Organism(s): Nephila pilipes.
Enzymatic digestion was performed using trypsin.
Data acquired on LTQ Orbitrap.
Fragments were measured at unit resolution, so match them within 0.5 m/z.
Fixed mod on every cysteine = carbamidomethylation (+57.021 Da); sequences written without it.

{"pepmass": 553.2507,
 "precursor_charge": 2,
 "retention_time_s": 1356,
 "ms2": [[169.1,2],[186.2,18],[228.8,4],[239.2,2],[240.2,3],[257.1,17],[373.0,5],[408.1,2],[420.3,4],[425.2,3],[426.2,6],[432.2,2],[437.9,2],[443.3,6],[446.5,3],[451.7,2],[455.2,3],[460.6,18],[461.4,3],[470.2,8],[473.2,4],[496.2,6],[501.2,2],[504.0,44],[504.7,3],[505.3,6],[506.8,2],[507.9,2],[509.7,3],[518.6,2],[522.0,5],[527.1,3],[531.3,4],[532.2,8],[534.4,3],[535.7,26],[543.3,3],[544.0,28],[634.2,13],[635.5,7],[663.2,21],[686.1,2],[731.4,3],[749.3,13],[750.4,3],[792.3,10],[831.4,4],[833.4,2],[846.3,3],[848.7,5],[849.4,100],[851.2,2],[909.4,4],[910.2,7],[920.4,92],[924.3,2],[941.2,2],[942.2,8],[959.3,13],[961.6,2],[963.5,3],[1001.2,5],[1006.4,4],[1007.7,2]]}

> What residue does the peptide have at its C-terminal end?
Lysine (K).

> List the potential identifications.
NAAGENECIK, 0.99

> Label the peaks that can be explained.
849.4 is y7, 920.4 is y8, 544.0 is parent-H2O^2, 663.2 is y5, 460.6 is y8^2, 186.2 is b2, 257.1 is b3, 959.3 is b9, 792.3 is y6, 532.2 is y4-NH3, 426.2 is b5-NH3, 496.2 is y9^2, 443.3 is b5, 531.3 is y4-H2O, 831.4 is y7-H2O, 420.3 is y3, 846.3 is b8, 169.1 is b2-NH3

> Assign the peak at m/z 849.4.
That peak, m/z 849.4, is y7: the last 7 residues (GENECIK), charge 1+.

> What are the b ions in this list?
b2, b3, b5, b8 and b9.

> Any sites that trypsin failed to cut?
No missed cleavages.